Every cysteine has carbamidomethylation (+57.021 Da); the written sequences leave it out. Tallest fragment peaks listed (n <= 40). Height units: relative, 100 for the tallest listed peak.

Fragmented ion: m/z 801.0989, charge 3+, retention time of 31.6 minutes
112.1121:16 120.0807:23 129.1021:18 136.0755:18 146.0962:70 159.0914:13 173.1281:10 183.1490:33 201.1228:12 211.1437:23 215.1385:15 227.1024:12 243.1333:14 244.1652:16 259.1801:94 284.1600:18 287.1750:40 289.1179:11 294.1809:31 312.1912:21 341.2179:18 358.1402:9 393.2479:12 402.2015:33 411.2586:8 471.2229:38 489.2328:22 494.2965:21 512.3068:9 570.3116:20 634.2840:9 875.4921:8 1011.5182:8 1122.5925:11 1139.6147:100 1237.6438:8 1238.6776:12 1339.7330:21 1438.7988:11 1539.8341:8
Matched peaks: 1139.6147 is y10, 259.1801 is a2, 287.1750 is b2, 471.2229 is b4-H2O, 402.2015 is b3, 183.1490 is internal-PI-CO, 294.1809 is internal-PIT-H2O, 211.1437 is internal-PI, 120.0807 is imm F, 489.2328 is b4, 312.1912 is internal-PIT, 1339.7330 is y12, 570.3116 is y10^2, 129.1021 is y1-H2O, 136.0755 is imm Y, 244.1652 is y2, 112.1121 is a1, 215.1385 is internal-IT, 201.1228 is internal-TV, 1238.6776 is y11, 227.1024 is internal-PE, 1438.7988 is y13, 1122.5925 is y10-NH3, 173.1281 is internal-TV-CO, 634.2840 is b5-H2O, 512.3068 is internal-PITVT, 875.4921 is y16^2, 411.2586 is internal-PITV, 1539.8341 is y14
Sequence: (+26)-LFDSYPITVTVPEVVSRNNPK
Probability correct: 85%
Alternative assignments: none of these (15%)
Modifications: an acetaldehyde adduct on the N-terminus
Monoisotopic mass: 2400.2689 Da
Precursor error: +2.5 ppm
Bond coverage: 10 of 20
Protein match: Clusterin (CLU, Q29482)
Protein positions: 409-429
Taxon: Equus caballus
Precursor neutral mass: 2400.275 Da
Residues whose order the peaks leave open: L1-F2, P6-I7, P12-N19, P20-K21

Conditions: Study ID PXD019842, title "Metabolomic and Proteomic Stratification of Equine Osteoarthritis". Taxon: Equus caballus. The sample: material: synovial fluid; extract: ProteoMiner depleted. The protease here was trypsin. Acquired on Q Exactive.